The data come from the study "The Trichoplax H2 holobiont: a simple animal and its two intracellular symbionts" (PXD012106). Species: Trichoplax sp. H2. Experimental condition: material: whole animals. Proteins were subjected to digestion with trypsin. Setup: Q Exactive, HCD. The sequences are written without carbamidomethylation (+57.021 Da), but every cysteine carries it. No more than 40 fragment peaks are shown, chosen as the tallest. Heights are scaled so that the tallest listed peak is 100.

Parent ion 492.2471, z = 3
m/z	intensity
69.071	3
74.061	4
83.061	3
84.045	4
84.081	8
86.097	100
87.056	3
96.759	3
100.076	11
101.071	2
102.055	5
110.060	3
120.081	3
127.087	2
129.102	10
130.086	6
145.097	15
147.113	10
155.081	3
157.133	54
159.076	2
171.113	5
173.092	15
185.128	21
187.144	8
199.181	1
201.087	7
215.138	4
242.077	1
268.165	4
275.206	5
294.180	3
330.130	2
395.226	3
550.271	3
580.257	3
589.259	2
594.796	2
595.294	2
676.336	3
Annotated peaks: 147.113 -> y1 +K | 74.061 -> y1^2 | 294.180 -> y2 +F | 395.226 -> y3 +T | 676.336 -> y6 +SGH | 589.259 -> y11^2 | 185.128 -> b2 +AI | 129.102 -> y1-H2O | 130.086 -> y1-NH3 | 580.257 -> y11-H2O^2 | 157.133 -> a2 | 171.113 -> int. IG | 84.045 -> immonium Q-NH3 | 84.081 -> immonium K-NH3 | 86.097 -> immonium L/I | 87.056 -> immonium N | 101.071 -> immonium Q | 120.081 -> immonium F
Candidate: AIIGSDNQSGHTFK, probable, 90%
Molecular formula: C63H99N19O22; Theoretical neutral mass: 1473.7212 Da; Intensity explained: 69%; Bonds covered: 6 of 13; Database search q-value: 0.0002; Protein: Serpin domain-containing protein (TRIADDRAFT_63332, B3S279)